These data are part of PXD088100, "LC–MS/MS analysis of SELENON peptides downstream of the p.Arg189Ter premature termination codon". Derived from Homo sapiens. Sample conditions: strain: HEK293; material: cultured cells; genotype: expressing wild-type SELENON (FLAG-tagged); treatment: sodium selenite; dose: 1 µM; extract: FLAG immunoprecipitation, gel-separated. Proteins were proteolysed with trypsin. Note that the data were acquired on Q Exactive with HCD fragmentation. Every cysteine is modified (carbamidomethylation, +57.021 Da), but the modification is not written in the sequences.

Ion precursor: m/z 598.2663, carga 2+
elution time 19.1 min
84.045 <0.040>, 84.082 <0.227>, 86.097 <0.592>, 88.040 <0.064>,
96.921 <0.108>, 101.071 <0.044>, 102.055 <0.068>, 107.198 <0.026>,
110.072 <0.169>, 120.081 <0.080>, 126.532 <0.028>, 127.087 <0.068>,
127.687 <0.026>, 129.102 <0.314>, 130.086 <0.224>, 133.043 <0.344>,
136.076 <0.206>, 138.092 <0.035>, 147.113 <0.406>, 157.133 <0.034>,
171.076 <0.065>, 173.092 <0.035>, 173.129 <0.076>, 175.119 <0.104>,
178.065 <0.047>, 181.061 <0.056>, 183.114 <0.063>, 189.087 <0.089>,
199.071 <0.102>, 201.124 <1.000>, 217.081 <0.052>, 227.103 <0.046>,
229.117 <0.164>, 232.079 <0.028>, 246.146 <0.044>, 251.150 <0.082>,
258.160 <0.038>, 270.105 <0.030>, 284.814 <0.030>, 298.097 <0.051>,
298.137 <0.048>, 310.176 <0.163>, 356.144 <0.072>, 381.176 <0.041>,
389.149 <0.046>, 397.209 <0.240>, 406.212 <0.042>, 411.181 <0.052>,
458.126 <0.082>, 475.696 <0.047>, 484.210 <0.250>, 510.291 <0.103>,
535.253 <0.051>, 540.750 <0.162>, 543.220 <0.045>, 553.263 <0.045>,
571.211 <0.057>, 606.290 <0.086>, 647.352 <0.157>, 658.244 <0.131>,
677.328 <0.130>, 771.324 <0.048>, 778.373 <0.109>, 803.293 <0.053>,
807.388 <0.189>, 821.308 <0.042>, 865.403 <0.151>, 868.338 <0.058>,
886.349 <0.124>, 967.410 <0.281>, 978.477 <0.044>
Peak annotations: 147.113 -> y1; 310.176 -> y2; 397.209 -> y3; 510.291 -> y4; 647.352 -> y5; 807.388 -> y6; 967.410 -> y7; 484.210 -> y7^2+; 540.750 -> y8^2+; 229.117 -> b2; 389.149 -> b3; 886.349 -> b7; 129.102 -> y1-H2O; 130.086 -> y1-NH3; 475.696 -> y7-NH3^2+; 868.338 -> b7-H2O; 88.040 -> a1; 201.124 -> a2; 251.150 -> internal HL; 298.097 -> internal CH; 411.181 -> internal CHL; 458.126 -> internal CCH; 571.211 -> internal LCCH; 84.082 -> imm K-NH3; 86.097 -> imm L/I; 110.072 -> imm H; 133.043 -> imm C(cam); 136.076 -> imm Y
Interpretation: DLCCHLSYK (99%)
PTMs: only the fixed ones
Calculated monoisotopic mass: 1194.5162 Da
Precursor mass error: +1.6 ppm
Bonds covered: 8 of 8
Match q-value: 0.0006
Protein's organism: Homo sapiens
Observed mass: 1194.518 Da
Order taken from the database: none
Likely also present: ESLSTAAECVK (2+), giving 217.081 -> b2; 406.212 -> y3; 535.253 -> y4; 606.290 -> y5; 677.328 -> y6; 778.373 -> y7; 865.403 -> y8